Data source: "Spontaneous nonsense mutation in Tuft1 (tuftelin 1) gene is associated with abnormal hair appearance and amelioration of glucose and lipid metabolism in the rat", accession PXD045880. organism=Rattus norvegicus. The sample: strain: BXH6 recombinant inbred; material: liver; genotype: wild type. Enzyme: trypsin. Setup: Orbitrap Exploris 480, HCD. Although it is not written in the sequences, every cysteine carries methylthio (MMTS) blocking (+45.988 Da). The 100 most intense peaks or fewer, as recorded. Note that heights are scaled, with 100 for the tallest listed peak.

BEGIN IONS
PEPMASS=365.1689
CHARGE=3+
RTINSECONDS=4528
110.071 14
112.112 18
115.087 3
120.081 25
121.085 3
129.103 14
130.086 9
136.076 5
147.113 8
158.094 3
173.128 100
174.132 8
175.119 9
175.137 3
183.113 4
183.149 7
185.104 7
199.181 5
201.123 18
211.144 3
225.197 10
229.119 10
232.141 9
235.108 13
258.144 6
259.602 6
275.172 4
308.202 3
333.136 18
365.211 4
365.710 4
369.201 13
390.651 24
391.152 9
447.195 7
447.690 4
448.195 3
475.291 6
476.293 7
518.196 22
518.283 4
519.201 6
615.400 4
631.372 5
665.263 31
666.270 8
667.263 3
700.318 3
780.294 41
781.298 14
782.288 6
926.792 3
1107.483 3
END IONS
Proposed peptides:
- SLIDFCHGR (secure, 99%)
Mods: only the fixed ones | Formula: C46H72N14O13S2 | Stretches of unproven order: S1-L2
Ion assignments: 110.071 = immonium H | 120.081 = immonium F | 121.085 = immonium F isotope | 158.094 = y1-NH3 | 173.128 = a2 | 174.132 = a2 isotope | 175.119 = y1 | 175.137 = a2 2nd isotope | 183.113 = b2-H2O | 185.104 = y3++ | 201.123 = b2 | 229.119 = internal ID | 232.141 = y2 | 259.602 = y4++ | 333.136 = y5++ | 369.201 = y3 | 390.651 = y6++ | 391.152 = y6++ isotope | 447.195 = y7++ | 518.196 = y4 | 519.201 = y4 isotope | 665.263 = y5 | 666.270 = y5 isotope | 780.294 = y6 | 781.298 = y6 isotope